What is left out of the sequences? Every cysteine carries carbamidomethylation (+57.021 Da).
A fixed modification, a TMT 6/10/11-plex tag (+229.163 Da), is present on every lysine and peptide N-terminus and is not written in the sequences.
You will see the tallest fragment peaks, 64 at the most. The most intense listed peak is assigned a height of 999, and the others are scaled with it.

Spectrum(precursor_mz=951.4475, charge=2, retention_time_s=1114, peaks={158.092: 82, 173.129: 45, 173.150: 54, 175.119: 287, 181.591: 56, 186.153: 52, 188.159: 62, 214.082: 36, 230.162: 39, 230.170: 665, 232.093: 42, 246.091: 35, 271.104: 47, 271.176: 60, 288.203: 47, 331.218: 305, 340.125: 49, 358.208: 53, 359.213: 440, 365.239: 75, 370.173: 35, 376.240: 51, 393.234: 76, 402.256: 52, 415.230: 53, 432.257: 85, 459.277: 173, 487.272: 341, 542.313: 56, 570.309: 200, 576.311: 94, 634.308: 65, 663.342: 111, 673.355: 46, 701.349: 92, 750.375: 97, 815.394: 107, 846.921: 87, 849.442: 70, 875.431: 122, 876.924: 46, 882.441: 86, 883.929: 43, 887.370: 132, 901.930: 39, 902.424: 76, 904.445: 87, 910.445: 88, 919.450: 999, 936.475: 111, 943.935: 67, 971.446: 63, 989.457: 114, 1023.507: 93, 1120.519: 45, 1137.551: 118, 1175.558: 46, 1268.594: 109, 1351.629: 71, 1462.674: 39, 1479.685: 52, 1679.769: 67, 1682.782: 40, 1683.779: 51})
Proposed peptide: EQM(ox)MNSSVSSGSGSLR (secure, 99%)
Modifications: oxidation on M3
Formula: C71[13C]4H129N22[15N]O30S2
Calculated monoisotopic mass: 1900.8822 Da
Precursor error: -0.9 ppm
Bond coverage: 13 of 15
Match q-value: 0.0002
Measured neutral mass: 1900.880 Da
Order not shown by the fragments: G11-S12, G13-S14
Annotated peaks: 158.092 [y1-NH3] | 175.119 [y1] | 214.082 [internal-SSG-H2O] | 230.170 [intact tag] | 232.093 [internal-SSG] | 246.091 [internal-MN] | 271.176 [y2-NH3] | 288.203 [y2] | 331.218 [a1] | 358.208 [y3-NH3] | 359.213 [b1] | 415.230 [y4-NH3] | 432.257 [y4] | 459.277 [a2] | 487.272 [b2] | 570.309 [b3-CH4SO] | 576.311 [y6] | 634.308 [b3] | 663.342 [y7] | 701.349 [b4-CH4SO] | 750.375 [y8] | 815.394 [b5-CH4SO] | 849.442 [y9] | 902.424 [b6-CH4SO] | 919.450 [y10-NH3] | 936.475 [y10] | 989.457 [b7-CH4SO] | 1023.507 [y11] | 1120.519 [y12-NH3] | 1137.551 [y12] | 1175.558 [b9-CH4SO] | 1268.594 [y13] | 1351.629 [y14-CH4SO] | 1479.685 [y15-CH4SO]

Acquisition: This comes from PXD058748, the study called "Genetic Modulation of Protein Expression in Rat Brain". Taxonomy: Rattus norvegicus. Sample conditions: material: whole brain. For digestion, trypsin was used. Note that the data were acquired on Orbitrap Fusion with HCD fragmentation.